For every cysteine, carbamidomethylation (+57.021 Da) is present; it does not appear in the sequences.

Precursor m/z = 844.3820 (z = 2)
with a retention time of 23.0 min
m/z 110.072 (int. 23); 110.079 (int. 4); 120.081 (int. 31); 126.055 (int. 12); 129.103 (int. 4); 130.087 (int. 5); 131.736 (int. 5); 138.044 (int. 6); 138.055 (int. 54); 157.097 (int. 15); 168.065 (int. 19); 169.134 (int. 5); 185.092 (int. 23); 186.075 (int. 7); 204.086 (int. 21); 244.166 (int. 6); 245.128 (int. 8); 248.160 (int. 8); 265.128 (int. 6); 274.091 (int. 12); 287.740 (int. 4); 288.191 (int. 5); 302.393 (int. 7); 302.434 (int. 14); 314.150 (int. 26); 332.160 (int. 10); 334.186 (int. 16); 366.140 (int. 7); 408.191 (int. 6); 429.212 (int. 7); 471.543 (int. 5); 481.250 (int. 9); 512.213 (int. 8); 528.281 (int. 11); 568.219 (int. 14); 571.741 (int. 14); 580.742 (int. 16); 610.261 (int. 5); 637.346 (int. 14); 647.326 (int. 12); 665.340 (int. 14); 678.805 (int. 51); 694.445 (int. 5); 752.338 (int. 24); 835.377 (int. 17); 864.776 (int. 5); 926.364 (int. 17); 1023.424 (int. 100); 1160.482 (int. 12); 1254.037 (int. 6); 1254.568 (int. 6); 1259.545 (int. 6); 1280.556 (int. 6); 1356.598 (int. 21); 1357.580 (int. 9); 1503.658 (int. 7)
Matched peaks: imm H (110.072) | imm F (120.081) | y1-H2O (129.103) | y1-NH3 (130.087) | a2 (157.097) | b2 (185.092) | internal PF (245.128) | y2 (248.160) | b3-H2O (314.150) | b3 (332.160) | internal PVH (334.186) | y3 (408.191) | b4 (429.212) | y9²⁺ (512.213) | b5 (528.281) | y4 (568.219) | y10-H2O²⁺ (571.741) | y10²⁺ (580.742) | a6 (637.346) | b6-H2O (647.326) | b6 (665.340) | y12²⁺ (678.805) | y13²⁺ (752.338) | prec-H2O²⁺ (835.377) | y8 (926.364) | y9 (1023.424) | y10 (1160.482) | y11 (1259.545) | b12 (1280.556) | y12 (1356.598) | y13 (1503.658)
Possible sequences:
1) SPFPVHPGTAECCTK: confident, 99%
Modified residues: only the fixed ones
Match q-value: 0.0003
Protein: Vitamin D-binding protein (GC, P02774)
Location: 100-114
Protein's organism: Homo sapiens
Observed mass: 1686.749 Da
Order not shown by the fragments: S1-P2, G8-E11, T14-K15

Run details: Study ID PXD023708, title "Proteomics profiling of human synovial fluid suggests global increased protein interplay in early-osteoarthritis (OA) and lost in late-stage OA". The sample originates from Homo sapiens. Conditions of this sample: material: synovial fluid; clinical group: knee osteoarthritis. Digestion was done with trypsin. Spectra were acquired by HCD fragmentation; the instrument was Q Exactive HF-X.